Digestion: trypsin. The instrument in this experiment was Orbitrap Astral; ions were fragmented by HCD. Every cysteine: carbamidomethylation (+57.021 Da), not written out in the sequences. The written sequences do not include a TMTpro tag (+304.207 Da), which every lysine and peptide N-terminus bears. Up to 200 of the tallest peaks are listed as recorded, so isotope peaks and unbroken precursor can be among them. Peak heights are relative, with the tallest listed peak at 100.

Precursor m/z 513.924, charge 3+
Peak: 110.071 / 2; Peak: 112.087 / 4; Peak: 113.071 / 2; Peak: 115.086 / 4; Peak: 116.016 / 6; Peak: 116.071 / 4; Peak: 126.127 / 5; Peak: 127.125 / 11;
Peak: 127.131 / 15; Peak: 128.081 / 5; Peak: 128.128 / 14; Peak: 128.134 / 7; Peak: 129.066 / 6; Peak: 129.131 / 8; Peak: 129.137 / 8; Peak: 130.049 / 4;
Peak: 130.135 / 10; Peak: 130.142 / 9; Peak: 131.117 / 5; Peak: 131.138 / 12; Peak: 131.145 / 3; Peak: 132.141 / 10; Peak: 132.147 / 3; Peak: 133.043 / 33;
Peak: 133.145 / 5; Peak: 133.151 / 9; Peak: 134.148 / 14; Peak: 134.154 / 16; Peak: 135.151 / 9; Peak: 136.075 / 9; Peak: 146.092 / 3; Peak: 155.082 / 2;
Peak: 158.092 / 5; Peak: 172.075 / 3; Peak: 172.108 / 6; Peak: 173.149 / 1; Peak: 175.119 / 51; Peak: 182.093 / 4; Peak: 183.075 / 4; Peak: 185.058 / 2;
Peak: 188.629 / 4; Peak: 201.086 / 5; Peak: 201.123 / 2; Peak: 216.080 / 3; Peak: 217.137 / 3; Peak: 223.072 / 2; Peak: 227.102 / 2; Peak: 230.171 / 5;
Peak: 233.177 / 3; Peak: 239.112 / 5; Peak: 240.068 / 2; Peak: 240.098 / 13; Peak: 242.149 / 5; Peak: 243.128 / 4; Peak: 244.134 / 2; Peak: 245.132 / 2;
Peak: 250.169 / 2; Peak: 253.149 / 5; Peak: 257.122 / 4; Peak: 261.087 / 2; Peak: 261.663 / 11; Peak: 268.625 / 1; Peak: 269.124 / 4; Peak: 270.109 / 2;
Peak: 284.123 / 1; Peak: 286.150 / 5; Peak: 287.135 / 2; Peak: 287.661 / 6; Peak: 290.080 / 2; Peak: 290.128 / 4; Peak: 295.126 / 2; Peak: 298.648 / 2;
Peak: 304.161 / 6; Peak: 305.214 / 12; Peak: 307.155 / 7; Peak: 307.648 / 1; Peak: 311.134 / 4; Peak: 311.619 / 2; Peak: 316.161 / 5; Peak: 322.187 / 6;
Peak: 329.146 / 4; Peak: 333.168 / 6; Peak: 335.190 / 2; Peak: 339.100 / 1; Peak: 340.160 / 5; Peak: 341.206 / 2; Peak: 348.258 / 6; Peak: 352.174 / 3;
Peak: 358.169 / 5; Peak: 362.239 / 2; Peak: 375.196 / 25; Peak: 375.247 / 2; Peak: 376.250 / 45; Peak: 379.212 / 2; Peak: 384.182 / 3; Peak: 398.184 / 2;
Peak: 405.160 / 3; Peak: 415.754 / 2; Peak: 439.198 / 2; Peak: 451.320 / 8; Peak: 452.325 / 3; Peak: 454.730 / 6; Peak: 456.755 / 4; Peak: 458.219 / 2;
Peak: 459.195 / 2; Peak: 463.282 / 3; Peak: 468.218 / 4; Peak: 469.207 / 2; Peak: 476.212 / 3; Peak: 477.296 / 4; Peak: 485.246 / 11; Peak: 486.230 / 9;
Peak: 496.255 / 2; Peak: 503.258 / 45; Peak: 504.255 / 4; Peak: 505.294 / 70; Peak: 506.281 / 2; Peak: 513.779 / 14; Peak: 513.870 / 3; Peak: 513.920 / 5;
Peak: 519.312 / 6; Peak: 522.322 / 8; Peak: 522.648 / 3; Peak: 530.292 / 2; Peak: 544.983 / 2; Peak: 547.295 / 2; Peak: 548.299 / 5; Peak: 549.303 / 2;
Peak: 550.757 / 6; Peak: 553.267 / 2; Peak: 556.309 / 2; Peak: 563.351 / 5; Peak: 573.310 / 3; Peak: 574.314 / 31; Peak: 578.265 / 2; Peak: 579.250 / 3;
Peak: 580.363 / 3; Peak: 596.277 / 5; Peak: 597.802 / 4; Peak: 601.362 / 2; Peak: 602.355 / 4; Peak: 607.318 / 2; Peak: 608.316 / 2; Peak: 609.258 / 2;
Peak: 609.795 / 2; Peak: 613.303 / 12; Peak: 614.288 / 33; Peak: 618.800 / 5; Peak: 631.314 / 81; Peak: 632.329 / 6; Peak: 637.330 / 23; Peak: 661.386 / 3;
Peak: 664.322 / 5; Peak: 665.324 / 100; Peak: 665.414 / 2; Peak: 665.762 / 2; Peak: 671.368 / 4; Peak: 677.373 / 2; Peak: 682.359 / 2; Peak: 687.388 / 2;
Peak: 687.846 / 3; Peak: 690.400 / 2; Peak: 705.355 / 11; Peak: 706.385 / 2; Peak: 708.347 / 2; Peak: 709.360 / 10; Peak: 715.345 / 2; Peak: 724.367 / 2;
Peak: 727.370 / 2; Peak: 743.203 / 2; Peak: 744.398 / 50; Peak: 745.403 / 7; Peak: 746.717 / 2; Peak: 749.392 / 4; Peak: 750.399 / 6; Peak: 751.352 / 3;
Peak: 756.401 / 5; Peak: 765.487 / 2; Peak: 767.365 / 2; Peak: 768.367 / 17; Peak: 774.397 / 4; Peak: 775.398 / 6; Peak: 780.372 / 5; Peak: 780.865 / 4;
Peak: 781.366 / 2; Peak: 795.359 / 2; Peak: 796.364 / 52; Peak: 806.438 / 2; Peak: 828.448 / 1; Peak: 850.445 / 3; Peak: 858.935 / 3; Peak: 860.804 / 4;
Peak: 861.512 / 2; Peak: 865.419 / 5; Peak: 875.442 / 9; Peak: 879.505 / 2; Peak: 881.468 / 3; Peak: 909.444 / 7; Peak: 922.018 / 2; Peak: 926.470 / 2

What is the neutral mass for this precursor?
The value is 1538.750 Da, the product of (m/z − 1.00728) and 3.

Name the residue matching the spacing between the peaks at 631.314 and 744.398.
The observed gap, 113.084, agrees with the residue mass of leucine or isoleucine (L/I), 113.084.

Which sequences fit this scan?
AECMLQQAER [0.99]

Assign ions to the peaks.
ion	m/z
immonium R-NH3	112.087
reporter ion	126.127
reporter ion	127.125
reporter ion	127.131
reporter ion	128.128
reporter ion	128.134
reporter ion	129.131
reporter ion	129.137
reporter ion	130.135
reporter ion	130.142
reporter ion	131.138
reporter ion	131.145
reporter ion	132.141
reporter ion	132.147
immonium C(cam)	133.043
reporter ion	133.145
reporter ion	133.151
reporter ion	134.148
reporter ion	134.154
reporter ion	135.151
y1-NH3	158.092
y1	175.119
internal-AE-H2O	183.075
internal-AE	201.086
internal-ML-CO	217.137
internal-LQ	242.149
y4-H2O++	243.128
internal-ML	245.132
internal-QQ	257.122
y2-H2O	286.150
y2-NH3	287.135
internal-EC	290.080
y2	304.161
whole tag	305.214
y5-H2O++	307.155
y5-NH3++	307.648
internal-QAE-H2O	311.134
y5++	316.161
internal-QAE	329.146
a1	348.258
y3-NH3	358.169
y3	375.196
b1	376.250
internal-CML	405.160
a2	477.296
y4-H2O	485.246
y4-NH3	486.230
y4	503.258
b2	505.294
prec+++	513.920
y5-H2O	613.303
y5-NH3	614.288
y5	631.314
a3	637.330
b3	665.324
y6-NH3	727.370
y6	744.398
y6 isotope	745.403
a4	768.367
b4	796.364
y7	875.442
b5	909.444

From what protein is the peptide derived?
Plastin-2 (LCP1, P13796), residues 334 to 343.

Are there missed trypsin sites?
There are none.

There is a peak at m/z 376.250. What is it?
m/z 376.250 is labelled b1, which refers to the first residue (A), charge 1+.